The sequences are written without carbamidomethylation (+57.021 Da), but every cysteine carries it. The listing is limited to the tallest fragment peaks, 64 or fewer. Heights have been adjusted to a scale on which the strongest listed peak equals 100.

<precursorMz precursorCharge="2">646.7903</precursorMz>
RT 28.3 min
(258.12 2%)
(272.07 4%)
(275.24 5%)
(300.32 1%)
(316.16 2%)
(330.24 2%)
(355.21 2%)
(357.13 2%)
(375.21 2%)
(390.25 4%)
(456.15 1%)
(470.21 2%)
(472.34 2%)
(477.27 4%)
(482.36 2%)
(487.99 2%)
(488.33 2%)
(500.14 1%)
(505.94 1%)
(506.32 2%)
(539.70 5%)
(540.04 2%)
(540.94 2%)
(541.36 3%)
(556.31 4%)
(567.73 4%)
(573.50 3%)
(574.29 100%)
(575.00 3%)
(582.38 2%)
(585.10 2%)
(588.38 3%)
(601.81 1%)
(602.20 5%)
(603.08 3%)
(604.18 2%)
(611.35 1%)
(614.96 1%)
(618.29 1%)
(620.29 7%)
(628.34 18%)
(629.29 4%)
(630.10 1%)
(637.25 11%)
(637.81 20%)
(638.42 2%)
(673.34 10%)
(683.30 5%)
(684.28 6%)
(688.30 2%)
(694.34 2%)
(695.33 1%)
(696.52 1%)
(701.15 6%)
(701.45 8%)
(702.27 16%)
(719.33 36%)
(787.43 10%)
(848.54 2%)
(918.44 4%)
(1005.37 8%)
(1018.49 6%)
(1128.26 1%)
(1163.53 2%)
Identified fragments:
* 258.12 = y2-NH3+
* 275.24 = y2+
* 357.13 = b4-H2O+
* 375.21 = b4+
* 390.25 = y3+
* 477.27 = y4+
* 506.32 = b5+
* 556.31 = y5-H2O+
* 567.73 = y10++
* 574.29 = y5+
* 602.20 = b6-H2O+
* 620.29 = b6+
* 637.81 = parent-H2O++
* 673.34 = y6+
* 701.45 = b7-H2O+
* 702.27 = b7-NH3+
* 719.33 = b7+
* 787.43 = y7+
* 918.44 = y8+
* 1005.37 = y9+
* 1018.49 = b10+
Leading candidate: ASESMNVPSDQK
Chance of being right: 99%
Monoisotopic mass: 1291.5714 Da
Bonds covered: 9 of 11
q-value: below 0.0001
Observed mass: 1291.566 Da

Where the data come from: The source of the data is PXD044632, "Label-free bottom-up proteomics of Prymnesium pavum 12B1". The analysed material came from Prymnesium parvum. Conditions of this sample: strain: 12B1; material: lyophilized cell pellet; extract: tryptic peptides (urea/SDS lysate). Protease used: trypsin. Note that the data were acquired on Orbitrap Fusion with CID fragmentation. Fragment masses are of low resolution, good to about 0.5 m/z.